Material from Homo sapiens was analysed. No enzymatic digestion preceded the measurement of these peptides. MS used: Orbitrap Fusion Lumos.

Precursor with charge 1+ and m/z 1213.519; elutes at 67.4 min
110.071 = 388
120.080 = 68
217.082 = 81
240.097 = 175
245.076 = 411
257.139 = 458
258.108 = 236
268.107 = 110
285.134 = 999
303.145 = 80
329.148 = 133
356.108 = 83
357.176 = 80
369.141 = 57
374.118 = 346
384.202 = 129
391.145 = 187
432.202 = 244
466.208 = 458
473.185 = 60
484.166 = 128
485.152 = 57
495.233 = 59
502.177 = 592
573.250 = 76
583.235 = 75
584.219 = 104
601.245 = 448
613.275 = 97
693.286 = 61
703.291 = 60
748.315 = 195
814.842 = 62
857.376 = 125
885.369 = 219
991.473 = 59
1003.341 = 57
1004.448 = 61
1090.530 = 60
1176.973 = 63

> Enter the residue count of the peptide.
9 amino acid residues.

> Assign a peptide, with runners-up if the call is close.
1. DEEQVFHFY | confident, 99%

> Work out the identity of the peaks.
Imm-H at 110.07, Imm-F at 120.08, a2 at 217.08, internal EQ-H2O at 240.10, b2 at 245.08, internal FH-CO at 257.14, internal EQ at 258.11, internal FH at 285.13, y2 at 329.15, internal EQV at 357.18, b3 at 374.12, internal VFH at 384.20, internal FHF at 432.20, y3 at 466.21, b4-H2O at 484.17, b4-NH3 at 485.15, b4 at 502.18, a5 at 573.25, b5-H2O at 583.24, b5-NH3 at 584.22, b5 at 601.25, y4 at 613.28, b6 at 748.32, a7 at 857.38, b7 at 885.37

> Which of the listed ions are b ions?
b2, b3, b4, b5, b6 and b7.

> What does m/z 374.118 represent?
You are looking at b3 at m/z 374.118, which corresponds to the first 3 residues (DEE), charge 1+.

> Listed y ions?
y2, y3 and y4.